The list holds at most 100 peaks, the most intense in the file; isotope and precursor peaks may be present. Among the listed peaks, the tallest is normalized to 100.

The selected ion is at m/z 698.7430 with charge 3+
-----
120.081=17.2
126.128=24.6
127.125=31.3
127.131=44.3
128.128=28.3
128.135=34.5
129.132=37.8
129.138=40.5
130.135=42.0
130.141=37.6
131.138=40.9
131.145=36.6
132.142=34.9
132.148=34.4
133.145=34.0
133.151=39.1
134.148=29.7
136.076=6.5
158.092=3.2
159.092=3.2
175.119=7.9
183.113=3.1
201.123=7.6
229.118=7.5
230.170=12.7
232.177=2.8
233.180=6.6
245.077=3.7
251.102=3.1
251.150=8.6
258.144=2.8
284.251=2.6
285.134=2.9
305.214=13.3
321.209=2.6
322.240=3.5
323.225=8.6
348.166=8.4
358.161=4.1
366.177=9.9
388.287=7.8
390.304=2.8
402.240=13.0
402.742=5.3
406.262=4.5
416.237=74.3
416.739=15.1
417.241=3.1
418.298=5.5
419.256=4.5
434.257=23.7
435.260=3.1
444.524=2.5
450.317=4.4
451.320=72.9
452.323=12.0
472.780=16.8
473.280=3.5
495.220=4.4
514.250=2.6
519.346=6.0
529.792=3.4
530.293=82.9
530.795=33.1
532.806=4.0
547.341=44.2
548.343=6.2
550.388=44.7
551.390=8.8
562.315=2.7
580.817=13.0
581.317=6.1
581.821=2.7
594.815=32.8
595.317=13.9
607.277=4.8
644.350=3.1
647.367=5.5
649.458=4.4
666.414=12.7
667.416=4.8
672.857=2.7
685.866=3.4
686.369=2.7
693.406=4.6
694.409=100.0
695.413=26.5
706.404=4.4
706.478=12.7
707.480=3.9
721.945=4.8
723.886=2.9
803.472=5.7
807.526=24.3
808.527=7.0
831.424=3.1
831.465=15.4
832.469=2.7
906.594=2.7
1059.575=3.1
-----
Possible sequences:
#1 (tmtpro)-ELFHLDEVTGVVK(tmtpro) - secure
Modified residues: a TMTpro tag on the N-terminus and a TMTpro tag on K13; Formula: C84[13C]14H158N18[15N]4O27; Calculated monoisotopic mass: 2093.2018 Da; Backbone bonds with an ion: 12 of 12; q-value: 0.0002; Taxon: Rattus norvegicus; Observed mass: 2093.207 Da; Order taken from the database: none
Peak identities: 120.08: immonium F; 126.13: reporter ion; 127.13: reporter ion; 127.13: reporter ion; 128.13: reporter ion; 128.14: reporter ion; 129.13: reporter ion; 129.14: reporter ion; 130.14: reporter ion; 130.14: reporter ion; 131.14: reporter ion; 131.15: reporter ion; 132.14: reporter ion; 132.15: reporter ion; 133.15: reporter ion; 133.15: reporter ion; 134.15: reporter ion; 183.11: int(VT-18); 201.12: int(VT); 229.12: int(LD); 245.08: int(DE); 251.15: int(HL); 258.14: int(VTG); 285.13: int(FH); 305.21: tag ion; 358.16: int(LDE); 366.18: int(HLD); 406.26: a1; 416.24: b4^2+; 416.74: b4^2+ isotope; 417.24: b4^2+ 2nd isotope; 434.26: b1; 435.26: b1 isotope; 451.32: y1; 452.32: y1 isotope; 472.78: b5^2+; 473.28: b5^2+ isotope; 495.22: int(HLDE); 519.35: a2; 530.29: b6^2+; 530.80: b6^2+ isotope; 547.34: b2; 548.34: b2 isotope; 550.39: y2; 551.39: y2 isotope; 594.82: b7^2+; 595.32: b7^2+ isotope; 644.35: b8^2+; 649.46: y3; 666.41: a3; 667.42: a3 isotope; 685.87: b9-18^2+; 686.37: b9-18^2+ isotope; 694.41: b3; 695.41: b3 isotope; 706.48: y4; 707.48: y4 isotope; 803.47: a4; 807.53: y5; 808.53: y5 isotope; 831.47: b4; 832.47: b4 isotope; 906.59: y6; 1059.58: b6

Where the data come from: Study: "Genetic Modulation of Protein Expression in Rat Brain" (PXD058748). The specimen is from Rattus norvegicus. Recorded for this sample: material: whole brain. The peptides result from digestion with trypsin. Spectra were acquired by HCD fragmentation; the instrument was Orbitrap Fusion.